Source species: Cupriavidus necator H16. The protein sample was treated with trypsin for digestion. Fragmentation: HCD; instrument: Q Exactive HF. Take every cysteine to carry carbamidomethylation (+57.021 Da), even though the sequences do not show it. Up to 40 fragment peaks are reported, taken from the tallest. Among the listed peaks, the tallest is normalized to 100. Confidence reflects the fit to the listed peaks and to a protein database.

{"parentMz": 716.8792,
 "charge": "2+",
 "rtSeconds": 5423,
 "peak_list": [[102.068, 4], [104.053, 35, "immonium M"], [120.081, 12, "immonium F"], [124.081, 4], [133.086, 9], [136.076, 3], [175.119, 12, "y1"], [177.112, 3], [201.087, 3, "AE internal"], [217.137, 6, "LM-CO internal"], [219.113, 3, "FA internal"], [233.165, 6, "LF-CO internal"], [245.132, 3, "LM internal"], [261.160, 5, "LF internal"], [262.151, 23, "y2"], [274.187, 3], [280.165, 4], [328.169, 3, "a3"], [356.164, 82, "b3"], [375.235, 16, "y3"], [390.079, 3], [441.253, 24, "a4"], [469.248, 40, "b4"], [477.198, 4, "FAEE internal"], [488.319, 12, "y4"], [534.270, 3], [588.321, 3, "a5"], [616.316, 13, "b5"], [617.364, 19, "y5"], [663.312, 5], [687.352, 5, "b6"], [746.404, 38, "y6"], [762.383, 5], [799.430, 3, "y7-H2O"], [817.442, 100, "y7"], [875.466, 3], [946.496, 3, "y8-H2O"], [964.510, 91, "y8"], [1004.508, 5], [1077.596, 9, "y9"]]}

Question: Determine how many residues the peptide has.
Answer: 12 residues.

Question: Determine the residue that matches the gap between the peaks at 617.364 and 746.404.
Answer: The spacing of 129.040 matches glutamate (E), whose residue mass is 129.043.

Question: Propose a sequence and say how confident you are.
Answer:
  [Gln->pyro-Glu]-QLMLFAEEILSR	0.99

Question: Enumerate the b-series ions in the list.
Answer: b3, b4, b5 and b6.

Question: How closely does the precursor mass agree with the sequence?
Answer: Using the theoretical m/z of 716.8789, one obtains an error of +0.5 ppm.

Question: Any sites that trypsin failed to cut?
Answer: None were missed.

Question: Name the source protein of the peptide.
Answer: Phosphomannomutase (manB1, Q0KAM1), residues 261 to 272 (not unique: other genes encoding it, 1).